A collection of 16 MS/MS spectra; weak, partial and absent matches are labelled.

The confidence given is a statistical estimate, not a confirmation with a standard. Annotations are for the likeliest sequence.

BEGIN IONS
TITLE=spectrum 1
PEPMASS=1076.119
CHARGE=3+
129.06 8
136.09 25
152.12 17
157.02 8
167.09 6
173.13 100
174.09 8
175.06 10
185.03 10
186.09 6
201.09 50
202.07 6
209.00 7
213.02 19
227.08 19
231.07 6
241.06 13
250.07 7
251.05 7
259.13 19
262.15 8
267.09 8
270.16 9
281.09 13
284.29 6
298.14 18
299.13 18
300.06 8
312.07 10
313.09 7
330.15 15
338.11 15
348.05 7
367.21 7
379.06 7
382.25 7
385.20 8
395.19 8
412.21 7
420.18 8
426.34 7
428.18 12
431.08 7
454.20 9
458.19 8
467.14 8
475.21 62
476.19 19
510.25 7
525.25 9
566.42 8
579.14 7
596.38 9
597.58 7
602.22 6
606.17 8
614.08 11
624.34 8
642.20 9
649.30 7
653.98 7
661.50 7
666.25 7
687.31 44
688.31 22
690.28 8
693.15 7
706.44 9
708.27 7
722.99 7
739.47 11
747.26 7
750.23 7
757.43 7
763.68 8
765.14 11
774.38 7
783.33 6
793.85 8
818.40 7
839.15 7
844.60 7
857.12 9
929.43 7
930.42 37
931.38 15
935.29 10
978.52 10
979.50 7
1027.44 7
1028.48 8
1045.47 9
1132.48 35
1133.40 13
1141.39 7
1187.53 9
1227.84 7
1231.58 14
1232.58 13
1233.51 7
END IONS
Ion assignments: none
Peptide matches: none found

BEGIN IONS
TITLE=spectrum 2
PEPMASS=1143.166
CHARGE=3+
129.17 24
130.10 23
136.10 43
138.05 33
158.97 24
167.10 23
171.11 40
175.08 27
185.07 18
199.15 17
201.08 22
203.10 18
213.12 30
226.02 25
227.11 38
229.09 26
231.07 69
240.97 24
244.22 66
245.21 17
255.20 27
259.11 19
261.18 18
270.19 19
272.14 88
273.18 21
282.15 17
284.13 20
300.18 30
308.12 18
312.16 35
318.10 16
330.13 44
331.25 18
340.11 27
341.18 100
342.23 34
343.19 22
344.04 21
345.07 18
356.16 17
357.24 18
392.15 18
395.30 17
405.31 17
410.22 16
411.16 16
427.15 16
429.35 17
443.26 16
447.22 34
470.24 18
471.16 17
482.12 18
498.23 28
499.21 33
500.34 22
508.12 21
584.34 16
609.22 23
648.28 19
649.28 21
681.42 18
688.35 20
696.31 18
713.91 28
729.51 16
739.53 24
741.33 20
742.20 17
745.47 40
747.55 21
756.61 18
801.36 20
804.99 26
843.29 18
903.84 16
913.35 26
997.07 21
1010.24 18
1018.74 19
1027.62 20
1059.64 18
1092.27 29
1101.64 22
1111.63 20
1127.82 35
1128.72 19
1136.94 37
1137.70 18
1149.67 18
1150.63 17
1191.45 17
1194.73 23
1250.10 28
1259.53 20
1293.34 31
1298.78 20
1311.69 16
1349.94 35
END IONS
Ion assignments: none
Peptide matches: no confident match

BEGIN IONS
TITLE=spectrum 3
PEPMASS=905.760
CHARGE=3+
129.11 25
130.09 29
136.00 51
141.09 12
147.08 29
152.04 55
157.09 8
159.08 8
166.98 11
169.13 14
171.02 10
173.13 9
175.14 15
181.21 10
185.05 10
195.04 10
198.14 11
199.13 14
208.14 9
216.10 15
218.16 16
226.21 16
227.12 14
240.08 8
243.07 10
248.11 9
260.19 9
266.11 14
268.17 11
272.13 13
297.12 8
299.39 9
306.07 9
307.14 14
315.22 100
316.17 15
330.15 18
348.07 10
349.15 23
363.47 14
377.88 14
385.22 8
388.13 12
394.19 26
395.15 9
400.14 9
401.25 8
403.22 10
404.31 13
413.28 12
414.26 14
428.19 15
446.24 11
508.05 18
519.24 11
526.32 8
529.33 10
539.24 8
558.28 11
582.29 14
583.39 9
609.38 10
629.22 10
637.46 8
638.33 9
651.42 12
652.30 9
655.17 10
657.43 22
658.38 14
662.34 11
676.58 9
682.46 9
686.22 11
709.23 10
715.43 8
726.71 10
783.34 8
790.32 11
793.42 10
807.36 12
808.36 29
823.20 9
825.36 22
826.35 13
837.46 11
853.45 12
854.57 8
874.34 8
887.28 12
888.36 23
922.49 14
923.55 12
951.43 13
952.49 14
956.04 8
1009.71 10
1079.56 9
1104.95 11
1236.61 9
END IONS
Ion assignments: y1 = 147.08, y2 = 218.16, y3 = 315.22, y4 = 414.26, y6 = 582.29, b2 = 226.21, b4 = 394.19, b9 = 951.43, b10 = 1079.56, y1-H2O = 129.11, y1-NH3 = 130.09, y7-H2O = 651.42, y8-H2O = 837.46, y9-NH3 = 952.49, b7-H3PO4 = 657.43, b8-H3PO4^2+ = 377.88, b13-H3PO4^2+ = 682.46, imm. W = 159.08, b4 isotope = 395.15
Peptide matches:
1) KPPAPPS[+79.9663]PVQSQS[+79.9663]PSTNWSPAVPAK 65%
2) KPPAPPS[+79.9663]PVQSQSPSTNWS[+79.9663]PAVPAK 5%
3) KPPAPPS[+79.9663]PVQSQSPS[+79.9663]TNWSPAVPAK 5%
4) KPPAPPSPVQSQS[+79.9663]PSTNWS[+79.9663]PAVPAK 5%
5) none of these 20%
Same sequence; the site is what is uncertain.

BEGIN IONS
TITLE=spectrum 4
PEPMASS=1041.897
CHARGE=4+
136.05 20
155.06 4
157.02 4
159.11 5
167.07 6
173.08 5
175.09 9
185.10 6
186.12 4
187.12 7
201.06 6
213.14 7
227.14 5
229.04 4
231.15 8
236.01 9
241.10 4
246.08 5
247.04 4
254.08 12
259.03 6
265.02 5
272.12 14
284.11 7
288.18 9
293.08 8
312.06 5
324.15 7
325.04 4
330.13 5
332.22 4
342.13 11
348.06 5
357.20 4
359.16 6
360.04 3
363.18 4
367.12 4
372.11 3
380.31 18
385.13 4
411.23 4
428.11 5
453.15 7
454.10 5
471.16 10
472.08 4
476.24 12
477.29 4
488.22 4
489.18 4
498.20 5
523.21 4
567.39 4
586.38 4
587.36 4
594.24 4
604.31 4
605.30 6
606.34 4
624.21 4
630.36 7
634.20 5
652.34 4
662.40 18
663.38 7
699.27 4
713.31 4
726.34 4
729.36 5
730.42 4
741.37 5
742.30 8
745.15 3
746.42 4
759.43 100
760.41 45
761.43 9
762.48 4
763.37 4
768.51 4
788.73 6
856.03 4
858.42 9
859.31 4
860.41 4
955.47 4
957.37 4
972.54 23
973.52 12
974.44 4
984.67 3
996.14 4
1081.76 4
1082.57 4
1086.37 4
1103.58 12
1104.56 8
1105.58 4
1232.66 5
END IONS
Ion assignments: none
Peptide matches: unknown

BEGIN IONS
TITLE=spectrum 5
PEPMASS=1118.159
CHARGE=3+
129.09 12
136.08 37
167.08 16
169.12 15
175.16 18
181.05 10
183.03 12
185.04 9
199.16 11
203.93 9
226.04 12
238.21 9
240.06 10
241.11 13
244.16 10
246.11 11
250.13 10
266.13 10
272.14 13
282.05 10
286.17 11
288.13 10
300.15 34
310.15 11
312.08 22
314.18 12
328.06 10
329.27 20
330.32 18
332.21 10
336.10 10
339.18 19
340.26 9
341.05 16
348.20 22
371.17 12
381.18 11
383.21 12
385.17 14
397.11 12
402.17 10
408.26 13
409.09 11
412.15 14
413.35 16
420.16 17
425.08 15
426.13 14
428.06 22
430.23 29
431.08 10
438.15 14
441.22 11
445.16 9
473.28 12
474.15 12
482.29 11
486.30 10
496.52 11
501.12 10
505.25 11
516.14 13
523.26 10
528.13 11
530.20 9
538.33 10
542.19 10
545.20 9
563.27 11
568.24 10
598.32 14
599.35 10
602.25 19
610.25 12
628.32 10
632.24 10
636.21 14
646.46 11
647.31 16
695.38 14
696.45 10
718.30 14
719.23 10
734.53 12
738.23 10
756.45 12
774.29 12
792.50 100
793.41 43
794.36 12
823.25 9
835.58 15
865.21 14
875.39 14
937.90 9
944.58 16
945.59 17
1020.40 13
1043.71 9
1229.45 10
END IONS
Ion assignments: none
Peptide matches: no reliable match

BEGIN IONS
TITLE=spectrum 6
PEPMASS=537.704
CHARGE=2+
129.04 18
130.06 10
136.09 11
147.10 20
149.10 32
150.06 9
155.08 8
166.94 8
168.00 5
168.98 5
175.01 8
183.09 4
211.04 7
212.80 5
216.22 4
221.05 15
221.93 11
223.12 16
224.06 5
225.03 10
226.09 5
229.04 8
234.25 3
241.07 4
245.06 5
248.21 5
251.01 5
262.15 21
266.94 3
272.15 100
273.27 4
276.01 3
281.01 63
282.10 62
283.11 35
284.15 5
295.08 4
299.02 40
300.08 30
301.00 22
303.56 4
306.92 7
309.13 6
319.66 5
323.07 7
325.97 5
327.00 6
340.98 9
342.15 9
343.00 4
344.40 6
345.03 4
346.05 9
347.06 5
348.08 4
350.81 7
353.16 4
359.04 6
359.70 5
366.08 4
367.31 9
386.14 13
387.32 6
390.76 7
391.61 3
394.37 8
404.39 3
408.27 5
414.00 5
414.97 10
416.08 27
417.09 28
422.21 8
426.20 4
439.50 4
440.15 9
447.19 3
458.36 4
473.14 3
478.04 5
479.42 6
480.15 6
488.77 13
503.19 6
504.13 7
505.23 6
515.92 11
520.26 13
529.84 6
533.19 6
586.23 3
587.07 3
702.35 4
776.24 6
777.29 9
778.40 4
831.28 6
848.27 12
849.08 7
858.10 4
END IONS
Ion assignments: none
Peptide matches: no reliable match

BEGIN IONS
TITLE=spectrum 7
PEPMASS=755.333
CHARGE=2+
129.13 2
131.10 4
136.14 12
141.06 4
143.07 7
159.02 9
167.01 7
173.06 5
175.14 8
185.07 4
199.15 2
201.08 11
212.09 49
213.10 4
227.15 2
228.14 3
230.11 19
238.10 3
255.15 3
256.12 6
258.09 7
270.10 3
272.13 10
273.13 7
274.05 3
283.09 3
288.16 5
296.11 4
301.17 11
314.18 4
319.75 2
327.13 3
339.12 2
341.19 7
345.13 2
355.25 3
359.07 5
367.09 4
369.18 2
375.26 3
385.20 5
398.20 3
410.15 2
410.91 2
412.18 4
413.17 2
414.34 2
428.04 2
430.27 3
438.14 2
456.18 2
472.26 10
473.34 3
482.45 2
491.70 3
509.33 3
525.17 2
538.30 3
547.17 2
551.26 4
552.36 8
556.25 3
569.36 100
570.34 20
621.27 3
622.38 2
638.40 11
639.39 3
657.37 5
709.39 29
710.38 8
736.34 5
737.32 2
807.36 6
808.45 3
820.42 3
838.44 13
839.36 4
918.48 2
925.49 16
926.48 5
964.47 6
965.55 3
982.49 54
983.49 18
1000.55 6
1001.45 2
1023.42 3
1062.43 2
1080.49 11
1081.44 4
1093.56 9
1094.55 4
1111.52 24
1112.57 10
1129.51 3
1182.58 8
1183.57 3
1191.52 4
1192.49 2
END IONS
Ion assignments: y1 = 175.14, y2 = 288.16, y3 = 375.26, y4 = 472.26, y5 = 569.36, y6 = 736.34, y7 = 807.36, y9 = 1023.42, y10 = 1080.49, b2 = 159.02, b3 = 230.11, b4 = 301.17, b5 = 430.27, y5-NH3 = 552.36, y6-H3PO4 = 638.40, y7-H3PO4 = 709.39, y8-H3PO4 = 838.44, y8-H2O = 918.48, y9-H3PO4 = 925.49, y10-H3PO4 = 982.49, y10-H2O = 1062.43, y11-H3PO4 = 1111.52, y11-H2O = 1191.52, y12-H3PO4 = 1182.58, b2-H2O = 141.06, b3-H2O = 212.09, b4-H2O = 283.09, b5-H2O = 412.18, a2 = 131.10, y4 isotope = 473.34, y5 isotope = 570.34, y6-H3PO4 isotope = 639.39, y7-H3PO4 isotope = 710.38, y6 isotope = 737.32, y7 isotope = 808.45, y8-H3PO4 isotope = 839.36, y9-H3PO4 isotope = 926.48, y10-H3PO4 isotope = 983.49, y10 isotope = 1081.44, y11-H3PO4 isotope = 1112.57, y12-H3PO4 isotope = 1183.57
Peptide matches:
1) ASAAEGSEAS[+79.9663]PPSLR 99%
Backbone bonds with an ion: 12 of 14

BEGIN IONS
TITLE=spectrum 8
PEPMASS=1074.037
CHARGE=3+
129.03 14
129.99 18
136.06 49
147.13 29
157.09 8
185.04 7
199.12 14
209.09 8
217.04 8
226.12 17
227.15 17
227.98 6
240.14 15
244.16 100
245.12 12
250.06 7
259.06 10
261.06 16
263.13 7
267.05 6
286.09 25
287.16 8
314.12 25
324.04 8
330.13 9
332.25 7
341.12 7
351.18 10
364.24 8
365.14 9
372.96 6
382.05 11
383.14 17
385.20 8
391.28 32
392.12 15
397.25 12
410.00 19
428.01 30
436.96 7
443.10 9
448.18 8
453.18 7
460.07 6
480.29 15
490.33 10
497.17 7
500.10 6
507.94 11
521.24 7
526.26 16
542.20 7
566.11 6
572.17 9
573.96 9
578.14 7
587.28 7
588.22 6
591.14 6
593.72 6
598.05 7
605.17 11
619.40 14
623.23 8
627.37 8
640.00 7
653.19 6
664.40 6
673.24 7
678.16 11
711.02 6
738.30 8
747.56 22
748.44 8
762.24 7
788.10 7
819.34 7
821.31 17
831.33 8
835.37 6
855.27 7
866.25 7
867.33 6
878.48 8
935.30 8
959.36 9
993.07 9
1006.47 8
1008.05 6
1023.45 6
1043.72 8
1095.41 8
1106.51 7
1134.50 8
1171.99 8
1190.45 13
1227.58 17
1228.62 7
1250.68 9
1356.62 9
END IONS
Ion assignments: y1 = 147.13, y2 = 244.16, y3 = 391.28, y4 = 490.33, y5 = 619.40, y7 = 821.31, y9 = 1023.45, y11 = 1227.58, y12 = 1356.62, y13^2+ = 747.56, b4 = 526.26, y1-H2O = 129.03, y2-NH3 = 227.15, y9-NH3 = 1006.47, y20-H2O^2+ = 1171.99, b2-H3PO4 = 185.04, b3-H3PO4 = 314.12, b6-H3PO4 = 762.24, b13-H2O^2+ = 855.27, y11 isotope = 1228.62
Peptide matches:
1) DS[+79.9663]ENS[+79.9663]S[+79.9663]EEEFFDAHEGFSDSDEVFPK 95%
Backbone bonds with an ion: 11 of 25

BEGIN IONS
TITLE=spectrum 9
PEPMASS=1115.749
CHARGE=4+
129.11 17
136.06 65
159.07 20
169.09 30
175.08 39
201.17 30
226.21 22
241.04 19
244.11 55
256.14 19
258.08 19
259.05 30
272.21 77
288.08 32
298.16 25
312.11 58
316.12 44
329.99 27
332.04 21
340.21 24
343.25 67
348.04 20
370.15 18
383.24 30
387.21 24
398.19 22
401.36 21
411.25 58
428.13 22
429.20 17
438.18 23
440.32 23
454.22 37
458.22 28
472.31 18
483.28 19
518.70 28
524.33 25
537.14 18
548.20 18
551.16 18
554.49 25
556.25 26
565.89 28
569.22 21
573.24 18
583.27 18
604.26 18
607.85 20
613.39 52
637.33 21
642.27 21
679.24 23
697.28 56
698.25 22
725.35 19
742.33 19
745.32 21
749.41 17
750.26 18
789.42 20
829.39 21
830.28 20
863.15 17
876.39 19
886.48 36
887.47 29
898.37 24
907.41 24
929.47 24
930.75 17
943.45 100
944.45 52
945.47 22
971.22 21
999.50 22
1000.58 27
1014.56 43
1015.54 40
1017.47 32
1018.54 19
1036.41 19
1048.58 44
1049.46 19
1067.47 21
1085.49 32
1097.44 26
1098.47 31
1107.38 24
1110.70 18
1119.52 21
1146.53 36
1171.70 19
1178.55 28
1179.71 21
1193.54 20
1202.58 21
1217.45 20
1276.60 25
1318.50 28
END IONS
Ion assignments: none
Peptide matches: unknown

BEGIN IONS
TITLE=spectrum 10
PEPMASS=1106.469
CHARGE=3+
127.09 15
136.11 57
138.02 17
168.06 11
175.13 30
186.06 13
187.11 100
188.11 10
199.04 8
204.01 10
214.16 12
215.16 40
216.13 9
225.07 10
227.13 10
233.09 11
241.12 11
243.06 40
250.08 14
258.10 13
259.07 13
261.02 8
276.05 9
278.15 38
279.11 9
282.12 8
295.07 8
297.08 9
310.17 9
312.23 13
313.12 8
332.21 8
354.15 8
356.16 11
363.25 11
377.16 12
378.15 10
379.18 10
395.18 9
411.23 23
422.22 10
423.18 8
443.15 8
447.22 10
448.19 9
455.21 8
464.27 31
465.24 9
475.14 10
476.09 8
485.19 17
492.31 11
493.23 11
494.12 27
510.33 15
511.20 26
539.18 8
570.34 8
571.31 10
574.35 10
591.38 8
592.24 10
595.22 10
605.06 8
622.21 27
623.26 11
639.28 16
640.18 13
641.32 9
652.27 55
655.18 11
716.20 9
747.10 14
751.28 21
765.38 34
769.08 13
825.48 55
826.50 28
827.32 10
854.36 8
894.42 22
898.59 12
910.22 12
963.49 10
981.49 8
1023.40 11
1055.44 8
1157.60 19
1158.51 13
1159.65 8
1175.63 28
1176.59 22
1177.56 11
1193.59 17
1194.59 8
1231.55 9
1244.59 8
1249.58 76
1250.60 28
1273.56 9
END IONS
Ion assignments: y1 = 175.13, y2 = 312.23, y3 = 411.23, y4 = 510.33, y7 = 825.48, y11 = 1273.56, b2 = 215.16, b5 = 591.38, b17^2+ = 1023.40, y8-H3PO4 = 894.42, y9-H3PO4 = 981.49, y11-H3PO4 = 1175.63, b5-NH3 = 574.35, a2 = 187.11, a4 = 464.27, b4 or y4-H2O = 492.31, imm. Y = 136.11, y7 isotope = 826.50
Peptide matches:
1) TLYNVEEEDNTPSTHFS[+79.9663]PPSS[+79.9663]PSMVVHR 85%
2) none of these 15%
Backbone bonds with an ion: 8 of 27

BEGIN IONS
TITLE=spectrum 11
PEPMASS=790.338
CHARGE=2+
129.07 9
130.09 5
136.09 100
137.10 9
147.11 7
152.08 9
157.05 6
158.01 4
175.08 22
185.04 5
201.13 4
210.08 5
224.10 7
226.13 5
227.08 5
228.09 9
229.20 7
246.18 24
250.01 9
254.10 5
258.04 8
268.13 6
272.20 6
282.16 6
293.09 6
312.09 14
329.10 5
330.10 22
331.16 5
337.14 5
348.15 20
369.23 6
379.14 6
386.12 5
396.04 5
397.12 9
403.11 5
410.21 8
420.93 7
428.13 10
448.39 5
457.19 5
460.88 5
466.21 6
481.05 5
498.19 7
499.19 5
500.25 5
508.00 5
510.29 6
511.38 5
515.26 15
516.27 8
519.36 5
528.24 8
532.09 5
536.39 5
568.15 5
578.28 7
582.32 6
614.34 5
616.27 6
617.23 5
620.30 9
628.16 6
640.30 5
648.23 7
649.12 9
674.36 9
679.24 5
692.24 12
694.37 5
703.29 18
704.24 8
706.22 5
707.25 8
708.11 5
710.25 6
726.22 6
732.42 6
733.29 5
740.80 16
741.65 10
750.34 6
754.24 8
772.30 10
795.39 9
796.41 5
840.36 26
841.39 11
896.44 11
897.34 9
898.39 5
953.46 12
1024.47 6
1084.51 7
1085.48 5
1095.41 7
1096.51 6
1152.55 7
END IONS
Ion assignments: none
Peptide matches: no confident match

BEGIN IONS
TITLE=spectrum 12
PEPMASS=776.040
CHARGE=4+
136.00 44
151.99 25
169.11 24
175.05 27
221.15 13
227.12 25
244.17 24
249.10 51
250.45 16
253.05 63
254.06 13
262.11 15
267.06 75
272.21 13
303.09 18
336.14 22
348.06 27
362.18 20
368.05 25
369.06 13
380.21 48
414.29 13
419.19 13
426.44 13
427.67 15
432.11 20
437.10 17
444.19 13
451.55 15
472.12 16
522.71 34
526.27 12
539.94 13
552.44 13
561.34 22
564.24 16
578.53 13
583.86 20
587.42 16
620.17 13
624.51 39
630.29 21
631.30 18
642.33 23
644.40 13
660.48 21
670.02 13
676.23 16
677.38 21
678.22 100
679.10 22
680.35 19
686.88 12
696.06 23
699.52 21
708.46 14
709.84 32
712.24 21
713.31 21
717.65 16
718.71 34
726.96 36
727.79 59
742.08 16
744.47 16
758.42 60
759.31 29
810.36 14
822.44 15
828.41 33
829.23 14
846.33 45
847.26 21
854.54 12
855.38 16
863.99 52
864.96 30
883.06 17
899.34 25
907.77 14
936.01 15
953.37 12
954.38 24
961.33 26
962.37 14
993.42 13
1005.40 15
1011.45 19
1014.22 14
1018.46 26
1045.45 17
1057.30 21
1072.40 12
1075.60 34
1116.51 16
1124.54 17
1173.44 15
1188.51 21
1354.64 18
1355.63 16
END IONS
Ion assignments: y1 = 175.05, y2 = 303.09, y2^2+ = 151.99, y3 = 432.11, y4 = 561.34, b2 = 253.05, b3 = 368.05, b8 = 899.34, b9 = 1014.22, b12^2+ = 678.22, b16^2+ = 863.99, b17^2+ = 907.77, y5-H3PO4 = 630.29, y6-H3PO4^2+ = 380.21, y7-H3PO4 = 846.33, y8-H3PO4 = 961.33, b4-H2O = 437.10, y7-H3PO4 isotope = 847.26, y8-H3PO4 isotope = 962.37
Peptide matches:
1) DHDSEDEADSRPEAGDSTQDSES[+79.9663]EEQR 85%
2) none of these 15%
Backbone bonds with an ion: 11 of 26

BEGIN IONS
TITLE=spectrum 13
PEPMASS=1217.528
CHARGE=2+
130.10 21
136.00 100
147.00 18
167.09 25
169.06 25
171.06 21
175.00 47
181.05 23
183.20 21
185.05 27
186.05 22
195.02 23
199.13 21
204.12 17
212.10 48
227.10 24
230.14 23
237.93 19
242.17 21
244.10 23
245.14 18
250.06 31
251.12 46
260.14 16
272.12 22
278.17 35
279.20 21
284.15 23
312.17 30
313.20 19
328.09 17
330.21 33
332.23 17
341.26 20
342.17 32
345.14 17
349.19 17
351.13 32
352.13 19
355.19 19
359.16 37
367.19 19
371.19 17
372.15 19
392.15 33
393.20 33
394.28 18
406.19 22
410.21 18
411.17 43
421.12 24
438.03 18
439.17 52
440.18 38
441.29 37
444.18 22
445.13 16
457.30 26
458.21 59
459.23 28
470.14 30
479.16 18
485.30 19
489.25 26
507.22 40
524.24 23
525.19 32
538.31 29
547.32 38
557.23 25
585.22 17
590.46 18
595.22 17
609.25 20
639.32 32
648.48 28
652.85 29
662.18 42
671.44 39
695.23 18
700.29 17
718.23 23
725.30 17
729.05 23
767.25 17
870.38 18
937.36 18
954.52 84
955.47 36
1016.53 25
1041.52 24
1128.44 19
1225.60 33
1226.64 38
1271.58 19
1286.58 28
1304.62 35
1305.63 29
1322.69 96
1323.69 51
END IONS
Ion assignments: y1 = 175.00, y3 = 458.21, y4 = 557.23, y6 = 671.44, y9 = 954.52, y10 = 1041.52, y11 = 1128.44, y12 = 1225.60, y13 = 1322.69, b2-H3PO4 = 199.13, b4-H3PO4 = 367.19, b6-H3PO4 = 525.19, a6 = 595.22, y9 isotope = 955.47, y13 isotope = 1323.69
Peptide matches:
1) ES[+79.9663]PAGTPNPT[+79.9663]PPSSPSVGGVPWR 55%
2) ES[+79.9663]PAGT[+79.9663]PNPTPPSSPSVGGVPWR 25%
3) ESPAGT[+79.9663]PNPT[+79.9663]PPSSPSVGGVPWR 20%
Same sequence; the site is what is uncertain.

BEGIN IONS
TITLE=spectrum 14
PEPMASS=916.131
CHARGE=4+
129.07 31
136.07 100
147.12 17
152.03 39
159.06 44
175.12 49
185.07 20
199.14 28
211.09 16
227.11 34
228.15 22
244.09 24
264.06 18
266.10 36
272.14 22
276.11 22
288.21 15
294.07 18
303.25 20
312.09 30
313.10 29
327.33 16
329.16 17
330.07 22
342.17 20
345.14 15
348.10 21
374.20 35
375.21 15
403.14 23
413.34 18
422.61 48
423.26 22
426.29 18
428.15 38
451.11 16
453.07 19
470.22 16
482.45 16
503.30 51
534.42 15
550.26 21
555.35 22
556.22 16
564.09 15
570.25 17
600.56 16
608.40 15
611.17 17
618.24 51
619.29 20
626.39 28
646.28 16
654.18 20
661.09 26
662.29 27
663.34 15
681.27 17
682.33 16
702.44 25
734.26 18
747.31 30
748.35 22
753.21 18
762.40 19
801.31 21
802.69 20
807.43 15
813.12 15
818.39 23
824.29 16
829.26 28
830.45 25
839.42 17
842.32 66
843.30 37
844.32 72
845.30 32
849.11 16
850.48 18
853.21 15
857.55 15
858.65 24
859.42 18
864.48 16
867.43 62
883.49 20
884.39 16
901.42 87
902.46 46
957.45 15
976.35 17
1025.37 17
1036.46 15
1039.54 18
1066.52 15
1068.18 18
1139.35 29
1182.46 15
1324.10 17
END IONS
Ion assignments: none
Peptide matches: no confident match

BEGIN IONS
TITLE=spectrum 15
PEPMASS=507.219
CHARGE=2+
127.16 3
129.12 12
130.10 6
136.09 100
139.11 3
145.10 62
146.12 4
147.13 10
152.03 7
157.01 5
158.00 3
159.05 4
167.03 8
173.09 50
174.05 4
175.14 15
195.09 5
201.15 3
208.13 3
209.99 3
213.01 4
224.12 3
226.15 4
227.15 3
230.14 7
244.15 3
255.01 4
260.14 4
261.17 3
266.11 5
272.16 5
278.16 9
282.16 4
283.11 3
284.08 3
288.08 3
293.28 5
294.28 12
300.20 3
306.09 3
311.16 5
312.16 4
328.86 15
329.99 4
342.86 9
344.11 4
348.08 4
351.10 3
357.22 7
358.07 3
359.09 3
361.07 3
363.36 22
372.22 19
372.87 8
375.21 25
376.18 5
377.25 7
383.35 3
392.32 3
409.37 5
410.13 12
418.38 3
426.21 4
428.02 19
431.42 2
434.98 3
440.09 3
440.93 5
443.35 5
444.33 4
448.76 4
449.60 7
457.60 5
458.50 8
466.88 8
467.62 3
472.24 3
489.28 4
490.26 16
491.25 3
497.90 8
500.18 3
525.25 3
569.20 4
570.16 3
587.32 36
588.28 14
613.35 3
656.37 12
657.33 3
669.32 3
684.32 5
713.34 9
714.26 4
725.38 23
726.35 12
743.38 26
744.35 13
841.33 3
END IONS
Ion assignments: y1 = 175.14, y3 = 375.21, y4 = 490.26, y5 = 587.32, y5^2+ = 294.28, y7 = 841.33, b2 = 173.09, b3 = 260.14, y3-H2O = 357.22, y4-H2O = 472.24, y6-H3PO4 = 656.37, y6-H3PO4^2+ = 328.86, y7-H3PO4 = 743.38, y7-H3PO4^2+ = 372.22, b5-H3PO4 = 426.21, a2 = 145.10, precursor-H3PO4^2+ = 458.50, y3 isotope = 376.18, y4 isotope = 491.25, y5 isotope = 588.28, y6-H3PO4 isotope = 657.33, y7-H3PO4 isotope = 744.35
Peptide matches:
1) TASS[+79.9663]PDSLR 95%
Backbone bonds with an ion: 6 of 8

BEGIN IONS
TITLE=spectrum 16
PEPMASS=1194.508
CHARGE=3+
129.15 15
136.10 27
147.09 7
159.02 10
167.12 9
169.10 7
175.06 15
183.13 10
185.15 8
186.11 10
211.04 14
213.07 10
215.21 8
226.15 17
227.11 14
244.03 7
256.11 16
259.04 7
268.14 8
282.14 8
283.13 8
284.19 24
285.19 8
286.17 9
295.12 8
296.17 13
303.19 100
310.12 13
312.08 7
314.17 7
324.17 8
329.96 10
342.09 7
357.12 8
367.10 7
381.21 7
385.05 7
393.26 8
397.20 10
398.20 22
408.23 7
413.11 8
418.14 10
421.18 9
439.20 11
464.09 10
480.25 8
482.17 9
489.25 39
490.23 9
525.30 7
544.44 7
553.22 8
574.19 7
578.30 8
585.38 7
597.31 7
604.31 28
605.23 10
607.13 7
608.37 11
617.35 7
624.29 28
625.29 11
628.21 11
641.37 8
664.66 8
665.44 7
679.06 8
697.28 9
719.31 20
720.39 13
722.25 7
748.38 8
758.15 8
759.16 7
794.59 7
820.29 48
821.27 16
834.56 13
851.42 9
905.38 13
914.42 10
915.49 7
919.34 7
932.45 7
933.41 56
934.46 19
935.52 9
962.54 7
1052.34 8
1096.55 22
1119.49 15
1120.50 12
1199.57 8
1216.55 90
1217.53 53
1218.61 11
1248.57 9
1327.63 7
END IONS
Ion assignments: y1 = 175.06, y2 = 303.19, y3 = 418.14, y4 = 489.25, y5 = 604.31, y6 = 719.31, y7 = 820.29, y8 = 933.41, y9 = 1119.49, y10 = 1216.55, b2 = 186.11, b6 = 722.25, b8 = 932.45, y2-NH3 = 286.17, y10-NH3 = 1199.57, y11-NH3 = 1327.63, b2-NH3 = 169.10, b4-H3PO4 = 398.20, b6-H3PO4 = 624.29, b8-H2O = 914.42, b12-H3PO4 = 1248.57, b18-H3PO4^2+ = 962.54, imm. W = 159.02, y4 isotope = 490.23, y5 isotope = 605.23, b6-H3PO4 isotope = 625.29, y7 isotope = 821.27, y8 isotope = 934.46, y9 isotope = 1120.50, y10 isotope = 1217.53
Peptide matches:
1) GKET[+79.9663]PEPLVEEGPQS[+79.9663]PEGESQPWLTDDADQR 80%
2) GKET[+79.9663]PEPLVEEGPQSPEGES[+79.9663]QPWLTDDADQR 15%
Same sequence; the site is what is uncertain.

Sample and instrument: Organism: Mus musculus. Note that the instrument was Orbitrap Fusion Lumos. Fragments were measured at unit resolution, so match them within 0.5 m/z.